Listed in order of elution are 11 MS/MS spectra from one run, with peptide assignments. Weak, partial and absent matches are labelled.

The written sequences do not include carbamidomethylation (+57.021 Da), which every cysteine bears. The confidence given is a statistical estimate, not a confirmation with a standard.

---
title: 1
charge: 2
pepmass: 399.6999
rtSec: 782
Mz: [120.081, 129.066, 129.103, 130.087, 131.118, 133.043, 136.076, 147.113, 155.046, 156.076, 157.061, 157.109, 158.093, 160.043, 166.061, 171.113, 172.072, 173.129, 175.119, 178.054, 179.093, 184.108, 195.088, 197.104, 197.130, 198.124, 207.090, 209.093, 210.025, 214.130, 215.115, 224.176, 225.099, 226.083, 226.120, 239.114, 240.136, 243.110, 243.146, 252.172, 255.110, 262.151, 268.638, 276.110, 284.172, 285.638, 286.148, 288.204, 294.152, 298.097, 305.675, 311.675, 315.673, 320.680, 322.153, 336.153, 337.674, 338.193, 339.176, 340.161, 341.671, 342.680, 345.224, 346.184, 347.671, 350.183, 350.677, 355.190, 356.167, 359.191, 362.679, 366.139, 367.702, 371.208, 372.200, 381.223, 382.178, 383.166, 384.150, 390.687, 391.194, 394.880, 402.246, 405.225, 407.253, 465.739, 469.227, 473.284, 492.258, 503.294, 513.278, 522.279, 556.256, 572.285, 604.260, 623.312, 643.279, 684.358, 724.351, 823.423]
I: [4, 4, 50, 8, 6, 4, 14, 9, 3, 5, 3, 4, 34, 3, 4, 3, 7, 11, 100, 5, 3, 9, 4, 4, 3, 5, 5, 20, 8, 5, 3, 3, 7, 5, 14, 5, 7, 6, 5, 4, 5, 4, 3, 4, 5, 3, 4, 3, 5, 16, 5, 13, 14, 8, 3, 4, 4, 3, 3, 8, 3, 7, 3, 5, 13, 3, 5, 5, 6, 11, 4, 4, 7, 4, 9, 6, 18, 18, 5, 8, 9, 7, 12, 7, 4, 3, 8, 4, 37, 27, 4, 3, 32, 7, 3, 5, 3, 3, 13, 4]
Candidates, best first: not identified

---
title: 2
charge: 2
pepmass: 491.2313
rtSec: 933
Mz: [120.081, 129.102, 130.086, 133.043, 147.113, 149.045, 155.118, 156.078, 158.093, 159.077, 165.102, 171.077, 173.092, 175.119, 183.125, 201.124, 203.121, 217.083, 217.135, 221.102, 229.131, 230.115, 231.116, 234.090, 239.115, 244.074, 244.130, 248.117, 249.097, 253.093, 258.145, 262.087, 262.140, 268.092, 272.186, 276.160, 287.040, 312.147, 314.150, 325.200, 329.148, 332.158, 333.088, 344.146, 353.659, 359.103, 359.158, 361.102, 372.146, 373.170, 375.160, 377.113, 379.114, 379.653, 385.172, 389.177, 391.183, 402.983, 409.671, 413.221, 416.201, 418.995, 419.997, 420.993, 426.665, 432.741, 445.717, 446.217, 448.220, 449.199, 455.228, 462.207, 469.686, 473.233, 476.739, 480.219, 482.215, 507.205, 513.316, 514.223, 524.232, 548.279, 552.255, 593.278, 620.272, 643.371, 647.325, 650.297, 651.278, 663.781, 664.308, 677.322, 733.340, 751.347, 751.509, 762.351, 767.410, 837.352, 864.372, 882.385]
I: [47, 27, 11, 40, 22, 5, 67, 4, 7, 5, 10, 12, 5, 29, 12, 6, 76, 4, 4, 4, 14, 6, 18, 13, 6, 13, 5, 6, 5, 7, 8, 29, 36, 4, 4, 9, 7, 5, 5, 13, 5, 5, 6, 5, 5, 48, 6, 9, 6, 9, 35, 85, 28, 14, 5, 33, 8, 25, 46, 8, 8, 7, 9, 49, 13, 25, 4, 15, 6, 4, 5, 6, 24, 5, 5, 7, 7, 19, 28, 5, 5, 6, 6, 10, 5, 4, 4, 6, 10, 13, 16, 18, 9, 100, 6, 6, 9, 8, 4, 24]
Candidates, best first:
1. KEMTSEEK: 0.30
2. something unlisted: 0.70
Fragment assignments:
* 129.102 = y1-18
* 147.113 = y1
* 130.086 = y1-17
* 593.278 = y5
* 258.145 = b2
* 353.659 = b6(2+)

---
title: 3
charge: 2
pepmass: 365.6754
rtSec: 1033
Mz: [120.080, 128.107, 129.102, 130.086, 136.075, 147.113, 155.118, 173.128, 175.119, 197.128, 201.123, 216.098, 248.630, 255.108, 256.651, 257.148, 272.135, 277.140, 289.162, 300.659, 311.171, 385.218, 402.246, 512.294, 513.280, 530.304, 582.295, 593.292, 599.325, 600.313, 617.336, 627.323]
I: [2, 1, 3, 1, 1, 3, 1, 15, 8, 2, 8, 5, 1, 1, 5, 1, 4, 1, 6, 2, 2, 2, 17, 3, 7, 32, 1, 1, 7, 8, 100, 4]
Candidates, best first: unidentified

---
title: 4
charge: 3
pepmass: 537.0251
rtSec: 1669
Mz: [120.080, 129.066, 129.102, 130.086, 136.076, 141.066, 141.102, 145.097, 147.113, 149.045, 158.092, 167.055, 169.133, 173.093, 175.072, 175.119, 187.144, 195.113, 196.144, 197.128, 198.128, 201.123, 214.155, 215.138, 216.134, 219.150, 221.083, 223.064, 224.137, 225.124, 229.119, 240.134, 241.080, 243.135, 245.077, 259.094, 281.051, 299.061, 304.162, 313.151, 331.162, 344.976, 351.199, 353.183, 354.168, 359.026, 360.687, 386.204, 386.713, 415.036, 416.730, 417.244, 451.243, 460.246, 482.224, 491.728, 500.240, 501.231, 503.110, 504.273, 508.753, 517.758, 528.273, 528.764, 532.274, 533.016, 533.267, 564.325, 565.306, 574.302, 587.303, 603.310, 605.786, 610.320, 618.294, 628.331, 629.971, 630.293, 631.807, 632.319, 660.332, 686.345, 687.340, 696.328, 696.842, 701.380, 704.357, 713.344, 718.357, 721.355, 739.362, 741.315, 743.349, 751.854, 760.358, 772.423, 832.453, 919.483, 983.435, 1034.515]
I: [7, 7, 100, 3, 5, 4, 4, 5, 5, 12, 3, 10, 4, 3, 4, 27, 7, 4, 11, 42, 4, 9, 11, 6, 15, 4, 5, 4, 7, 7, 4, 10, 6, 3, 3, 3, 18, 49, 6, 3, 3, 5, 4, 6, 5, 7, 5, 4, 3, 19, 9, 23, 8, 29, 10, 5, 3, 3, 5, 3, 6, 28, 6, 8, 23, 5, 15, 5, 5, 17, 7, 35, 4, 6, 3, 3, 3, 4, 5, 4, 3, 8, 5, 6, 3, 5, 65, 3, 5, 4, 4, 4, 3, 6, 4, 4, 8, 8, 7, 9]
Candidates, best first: unidentified

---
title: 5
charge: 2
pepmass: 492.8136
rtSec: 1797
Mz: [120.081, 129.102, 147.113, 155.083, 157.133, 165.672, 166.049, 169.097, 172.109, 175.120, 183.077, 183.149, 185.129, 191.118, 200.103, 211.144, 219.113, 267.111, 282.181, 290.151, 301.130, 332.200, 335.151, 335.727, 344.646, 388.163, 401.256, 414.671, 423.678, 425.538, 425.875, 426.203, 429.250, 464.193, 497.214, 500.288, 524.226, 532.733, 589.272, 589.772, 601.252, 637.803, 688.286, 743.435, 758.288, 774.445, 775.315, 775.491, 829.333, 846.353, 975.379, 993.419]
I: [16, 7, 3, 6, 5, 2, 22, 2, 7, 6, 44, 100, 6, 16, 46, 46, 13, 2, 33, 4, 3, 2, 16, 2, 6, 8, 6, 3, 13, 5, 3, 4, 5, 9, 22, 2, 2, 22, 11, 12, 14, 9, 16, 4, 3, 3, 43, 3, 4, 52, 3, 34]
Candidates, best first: unassigned
Part of the spectrum fits: AQPLAFASSHECR [z=3] - y1 175.120, b2 200.103, y2 335.151, y3 464.193, y4 601.252, y5 688.286, y6 775.315, y7 846.353, y8 993.419

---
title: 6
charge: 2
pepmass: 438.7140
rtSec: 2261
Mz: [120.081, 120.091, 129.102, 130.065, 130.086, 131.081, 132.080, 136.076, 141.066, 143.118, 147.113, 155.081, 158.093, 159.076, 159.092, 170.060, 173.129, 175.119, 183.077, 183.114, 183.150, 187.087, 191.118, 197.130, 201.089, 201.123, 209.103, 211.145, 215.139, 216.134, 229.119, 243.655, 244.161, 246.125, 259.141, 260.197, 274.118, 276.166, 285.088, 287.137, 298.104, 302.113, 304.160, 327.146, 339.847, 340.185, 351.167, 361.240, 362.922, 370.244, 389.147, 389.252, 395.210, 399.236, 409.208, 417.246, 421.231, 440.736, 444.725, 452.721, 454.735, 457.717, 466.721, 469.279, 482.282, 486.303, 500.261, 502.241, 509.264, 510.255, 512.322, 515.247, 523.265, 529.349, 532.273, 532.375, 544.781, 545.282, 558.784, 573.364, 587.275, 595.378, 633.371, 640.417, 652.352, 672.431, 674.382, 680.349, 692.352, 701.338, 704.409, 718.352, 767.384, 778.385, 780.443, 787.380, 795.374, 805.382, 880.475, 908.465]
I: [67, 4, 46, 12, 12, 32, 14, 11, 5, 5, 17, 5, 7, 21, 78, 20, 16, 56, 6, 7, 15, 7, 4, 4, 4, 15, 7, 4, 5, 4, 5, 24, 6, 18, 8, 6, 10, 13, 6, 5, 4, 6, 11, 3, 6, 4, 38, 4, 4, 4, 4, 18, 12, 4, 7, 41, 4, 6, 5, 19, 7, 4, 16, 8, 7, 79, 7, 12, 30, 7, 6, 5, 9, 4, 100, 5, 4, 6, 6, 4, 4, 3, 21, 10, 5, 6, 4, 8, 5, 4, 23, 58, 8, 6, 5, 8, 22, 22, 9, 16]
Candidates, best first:
1. ASWDIER: 0.95
Formula: C38H57N11O13
Explained intensity: 36%
Bond coverage: 6 of 6
Source protein: Ig-like domain-containing protein (LOC127363025, A0A8C4GG68)
Fragment assignments:
* 532.273 = y4
* 159.092 = W immonium
* 718.352 = y5
* 175.119 = y1
* 417.246 = y3
* 351.167 = y5-17(2+)
* 131.081 = a2
* 805.382 = y6
* 159.076 = b2
* 304.160 = y2
* 787.380 = y6-18
* 158.093 = y1-17
* 141.066 = b2-18
* 287.137 = y2-17
* 515.247 = y4-17
* 389.147 = internal-SWD
* 399.236 = y3-18
* 327.146 = b3-18

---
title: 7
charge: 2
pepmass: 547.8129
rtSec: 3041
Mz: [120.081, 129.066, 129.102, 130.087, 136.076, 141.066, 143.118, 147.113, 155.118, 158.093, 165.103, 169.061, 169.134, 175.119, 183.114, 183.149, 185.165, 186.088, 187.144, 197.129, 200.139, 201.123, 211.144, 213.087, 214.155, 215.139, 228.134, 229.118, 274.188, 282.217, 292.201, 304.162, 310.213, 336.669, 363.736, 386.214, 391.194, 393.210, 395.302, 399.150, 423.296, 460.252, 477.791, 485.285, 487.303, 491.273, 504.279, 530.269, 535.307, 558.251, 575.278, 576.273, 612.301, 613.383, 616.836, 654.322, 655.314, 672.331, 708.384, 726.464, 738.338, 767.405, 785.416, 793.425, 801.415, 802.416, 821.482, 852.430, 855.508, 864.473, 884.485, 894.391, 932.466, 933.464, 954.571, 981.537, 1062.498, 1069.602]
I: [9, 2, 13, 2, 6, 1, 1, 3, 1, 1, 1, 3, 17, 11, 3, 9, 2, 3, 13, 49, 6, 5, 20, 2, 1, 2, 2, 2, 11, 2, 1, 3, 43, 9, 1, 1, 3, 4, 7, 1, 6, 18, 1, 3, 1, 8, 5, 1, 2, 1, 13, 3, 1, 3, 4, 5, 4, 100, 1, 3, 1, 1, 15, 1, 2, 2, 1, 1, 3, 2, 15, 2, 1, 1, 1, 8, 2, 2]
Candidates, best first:
1. LPVSSPIPER: 0.55
2. something unlisted: 0.45
Fragment assignments:
* 310.213 = b3
* 211.144 = b2
* 884.485 = y8
* 785.416 = y7
* 175.119 = y1
* 183.149 = a2
* 491.273 = y9(2+)
* 981.537 = y9
* 393.210 = y7(2+)
* 304.162 = y2
* 282.217 = a3
* 158.093 = y1-17
* 292.201 = b3-18
* 767.405 = y7-18

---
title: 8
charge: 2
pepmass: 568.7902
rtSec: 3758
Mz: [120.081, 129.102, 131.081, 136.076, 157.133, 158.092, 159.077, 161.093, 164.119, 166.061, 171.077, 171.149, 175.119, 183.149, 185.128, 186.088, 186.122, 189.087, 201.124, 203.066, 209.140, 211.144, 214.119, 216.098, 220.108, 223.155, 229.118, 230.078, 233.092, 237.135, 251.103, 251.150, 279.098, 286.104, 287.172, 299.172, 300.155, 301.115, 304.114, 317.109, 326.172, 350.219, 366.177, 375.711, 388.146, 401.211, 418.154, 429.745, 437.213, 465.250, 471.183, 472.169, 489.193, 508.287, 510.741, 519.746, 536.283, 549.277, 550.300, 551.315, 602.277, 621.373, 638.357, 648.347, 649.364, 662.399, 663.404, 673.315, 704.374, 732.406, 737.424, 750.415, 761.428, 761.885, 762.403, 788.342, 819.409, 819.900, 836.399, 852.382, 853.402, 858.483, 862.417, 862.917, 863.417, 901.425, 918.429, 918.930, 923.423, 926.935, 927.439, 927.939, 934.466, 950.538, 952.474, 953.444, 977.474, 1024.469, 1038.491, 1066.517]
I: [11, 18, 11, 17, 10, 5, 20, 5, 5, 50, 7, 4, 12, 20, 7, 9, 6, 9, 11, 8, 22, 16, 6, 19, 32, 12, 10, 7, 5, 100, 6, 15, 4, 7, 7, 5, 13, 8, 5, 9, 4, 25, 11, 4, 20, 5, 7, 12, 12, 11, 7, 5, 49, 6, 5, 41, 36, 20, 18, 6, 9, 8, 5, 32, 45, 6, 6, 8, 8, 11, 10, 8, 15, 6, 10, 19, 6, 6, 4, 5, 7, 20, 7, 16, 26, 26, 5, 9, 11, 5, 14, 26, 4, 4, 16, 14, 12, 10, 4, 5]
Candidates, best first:
1. YDPLVTSWR: 0.85
2. something unlisted: 0.15
Formula: C53H77N13O15
Explained intensity: 11%
Bond coverage: 5 of 8
Fragment assignments:
* 648.347 = y5
* 858.483 = y7
* 549.277 = y4
* 136.076 = Y immonium
* 761.428 = y6
* 175.119 = y1
* 429.745 = y7(2+)
* 251.103 = a2
* 158.092 = y1-17
* 279.098 = b2

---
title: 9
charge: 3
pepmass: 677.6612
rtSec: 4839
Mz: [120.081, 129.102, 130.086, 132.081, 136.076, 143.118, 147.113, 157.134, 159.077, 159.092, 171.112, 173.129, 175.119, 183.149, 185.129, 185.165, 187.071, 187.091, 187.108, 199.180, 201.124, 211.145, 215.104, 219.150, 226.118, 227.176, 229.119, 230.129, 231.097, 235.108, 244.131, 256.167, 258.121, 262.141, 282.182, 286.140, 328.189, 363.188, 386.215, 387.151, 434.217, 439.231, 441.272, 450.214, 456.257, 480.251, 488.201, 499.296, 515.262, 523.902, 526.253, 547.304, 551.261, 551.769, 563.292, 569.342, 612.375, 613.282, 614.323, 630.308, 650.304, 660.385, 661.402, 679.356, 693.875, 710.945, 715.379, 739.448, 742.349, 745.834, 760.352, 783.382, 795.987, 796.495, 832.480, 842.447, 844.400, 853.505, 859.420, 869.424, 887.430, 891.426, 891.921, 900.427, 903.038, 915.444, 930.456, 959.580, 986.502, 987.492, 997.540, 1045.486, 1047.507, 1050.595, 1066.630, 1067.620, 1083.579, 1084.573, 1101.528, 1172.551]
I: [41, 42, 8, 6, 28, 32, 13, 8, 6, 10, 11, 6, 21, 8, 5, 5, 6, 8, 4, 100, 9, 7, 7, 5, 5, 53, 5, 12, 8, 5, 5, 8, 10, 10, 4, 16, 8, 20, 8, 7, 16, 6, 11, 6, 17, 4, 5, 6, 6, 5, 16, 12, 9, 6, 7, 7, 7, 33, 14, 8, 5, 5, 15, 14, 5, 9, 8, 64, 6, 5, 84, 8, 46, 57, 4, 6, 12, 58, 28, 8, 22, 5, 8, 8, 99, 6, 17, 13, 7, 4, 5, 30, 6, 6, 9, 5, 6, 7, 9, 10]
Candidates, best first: unidentified

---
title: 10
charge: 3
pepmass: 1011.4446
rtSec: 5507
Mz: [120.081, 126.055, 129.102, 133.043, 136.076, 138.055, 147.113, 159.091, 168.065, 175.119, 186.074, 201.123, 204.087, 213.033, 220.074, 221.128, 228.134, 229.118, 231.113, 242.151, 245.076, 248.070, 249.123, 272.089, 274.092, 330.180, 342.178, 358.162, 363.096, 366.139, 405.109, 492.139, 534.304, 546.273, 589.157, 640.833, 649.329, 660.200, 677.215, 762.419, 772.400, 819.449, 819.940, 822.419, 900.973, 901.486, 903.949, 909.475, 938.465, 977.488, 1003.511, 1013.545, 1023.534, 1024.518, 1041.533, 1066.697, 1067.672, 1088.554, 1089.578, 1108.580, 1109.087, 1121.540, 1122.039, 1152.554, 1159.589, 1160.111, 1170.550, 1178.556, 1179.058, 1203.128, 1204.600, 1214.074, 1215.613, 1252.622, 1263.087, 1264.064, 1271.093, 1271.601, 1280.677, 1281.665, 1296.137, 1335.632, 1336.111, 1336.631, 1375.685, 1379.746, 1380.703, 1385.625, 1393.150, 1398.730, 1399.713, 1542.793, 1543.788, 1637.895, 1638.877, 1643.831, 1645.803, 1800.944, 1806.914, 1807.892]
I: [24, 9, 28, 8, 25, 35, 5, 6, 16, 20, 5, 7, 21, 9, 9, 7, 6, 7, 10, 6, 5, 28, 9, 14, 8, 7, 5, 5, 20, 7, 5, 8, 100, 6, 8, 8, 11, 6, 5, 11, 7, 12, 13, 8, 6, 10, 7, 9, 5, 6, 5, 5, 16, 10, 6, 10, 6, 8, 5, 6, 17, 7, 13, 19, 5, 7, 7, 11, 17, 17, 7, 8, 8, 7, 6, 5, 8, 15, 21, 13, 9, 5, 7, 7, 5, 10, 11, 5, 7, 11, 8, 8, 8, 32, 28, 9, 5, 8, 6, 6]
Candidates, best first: unknown

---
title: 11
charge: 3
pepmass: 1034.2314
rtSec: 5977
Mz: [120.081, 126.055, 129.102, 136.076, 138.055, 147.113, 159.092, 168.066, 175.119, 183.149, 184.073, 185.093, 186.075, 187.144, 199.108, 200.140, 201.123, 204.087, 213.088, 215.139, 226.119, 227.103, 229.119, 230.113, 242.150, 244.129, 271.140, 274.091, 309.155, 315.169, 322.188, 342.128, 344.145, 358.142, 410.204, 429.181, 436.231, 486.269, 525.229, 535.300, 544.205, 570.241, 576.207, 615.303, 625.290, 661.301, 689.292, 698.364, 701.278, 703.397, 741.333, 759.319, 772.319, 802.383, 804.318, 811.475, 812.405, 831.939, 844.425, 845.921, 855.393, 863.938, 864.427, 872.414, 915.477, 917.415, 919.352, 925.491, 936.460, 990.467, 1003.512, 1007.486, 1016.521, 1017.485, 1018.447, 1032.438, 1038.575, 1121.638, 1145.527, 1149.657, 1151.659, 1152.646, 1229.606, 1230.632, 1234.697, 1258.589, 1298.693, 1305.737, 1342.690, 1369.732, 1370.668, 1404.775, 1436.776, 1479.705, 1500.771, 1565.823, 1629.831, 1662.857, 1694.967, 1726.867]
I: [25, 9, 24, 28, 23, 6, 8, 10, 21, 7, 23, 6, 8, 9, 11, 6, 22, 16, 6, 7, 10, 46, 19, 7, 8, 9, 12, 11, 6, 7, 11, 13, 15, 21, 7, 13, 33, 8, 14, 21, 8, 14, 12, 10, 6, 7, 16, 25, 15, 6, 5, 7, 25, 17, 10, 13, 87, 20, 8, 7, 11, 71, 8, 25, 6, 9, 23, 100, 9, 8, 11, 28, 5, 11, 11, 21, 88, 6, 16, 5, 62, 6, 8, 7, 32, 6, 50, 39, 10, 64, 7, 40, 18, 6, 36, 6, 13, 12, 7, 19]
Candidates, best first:
1. KSQAAPLVDMMGLIQIPSVGNLITELSFK: 0.45
2. something unlisted: 0.55
Fragment assignments:
* 1404.775 = y13
* 120.081 = F immonium
* 129.102 = y1-18
* 199.108 = b2-17
* 1342.690 = b13
* 615.303 = b12(2+)
* 1229.606 = b12
* 486.269 = b5
* 147.113 = y1
* 1565.823 = b15-18

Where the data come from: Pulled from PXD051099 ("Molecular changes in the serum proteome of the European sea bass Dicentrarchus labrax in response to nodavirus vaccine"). Sample species: Dicentrarchus labrax. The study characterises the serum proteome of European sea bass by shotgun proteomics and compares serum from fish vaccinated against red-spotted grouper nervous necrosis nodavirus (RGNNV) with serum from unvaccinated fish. Serum proteins run briefly into SDS-PAGE, excised as a single band, trypsin digested; peptides separated by reverse-phase nanoLC (Vanquish Neo) and analysed label-free on an Orbitrap Exploris 480. Recorded for this sample: material: blood serum. Digested with trypsin. Recorded on Orbitrap Exploris 480.